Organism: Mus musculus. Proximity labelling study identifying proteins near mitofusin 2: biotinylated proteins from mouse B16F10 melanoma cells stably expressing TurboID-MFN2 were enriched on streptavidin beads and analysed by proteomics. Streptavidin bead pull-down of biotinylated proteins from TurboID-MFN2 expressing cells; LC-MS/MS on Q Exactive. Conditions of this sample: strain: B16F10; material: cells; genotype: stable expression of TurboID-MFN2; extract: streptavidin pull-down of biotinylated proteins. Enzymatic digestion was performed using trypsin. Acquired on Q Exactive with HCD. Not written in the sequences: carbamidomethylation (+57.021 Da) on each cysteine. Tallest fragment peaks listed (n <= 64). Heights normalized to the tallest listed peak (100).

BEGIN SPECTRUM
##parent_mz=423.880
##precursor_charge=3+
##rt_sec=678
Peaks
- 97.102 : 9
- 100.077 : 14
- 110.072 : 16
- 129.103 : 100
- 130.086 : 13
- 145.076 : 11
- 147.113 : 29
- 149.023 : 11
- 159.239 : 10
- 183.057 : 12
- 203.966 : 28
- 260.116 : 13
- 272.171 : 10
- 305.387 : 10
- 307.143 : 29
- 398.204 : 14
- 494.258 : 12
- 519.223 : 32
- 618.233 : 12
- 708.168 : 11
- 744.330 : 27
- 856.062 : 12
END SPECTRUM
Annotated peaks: {"y1 +K": 147.113, "y2 +C": 307.143, "y4 +PD": 519.223, "y4++": 260.116, "y7 +PGA": 744.330, "y1-H2O": 129.103, "y1-NH3": 130.086, "internal-PGKD": 398.204}
Best candidate: KPGKDPGAPDCK
How sure: fairly high, 90%
Molecular formula: C53H88N16O18S; Calculated monoisotopic mass: 1268.6183 Da; Bonds covered: 4 of 11; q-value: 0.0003; Source protein: Transcription initiation factor TFIID subunit 1 (Taf1, Q80UV9); Position in protein: 728-739; Neutral mass: 1268.618 Da; Order not fixed by the main ion series: K1-D5, P6-A8, P9-D10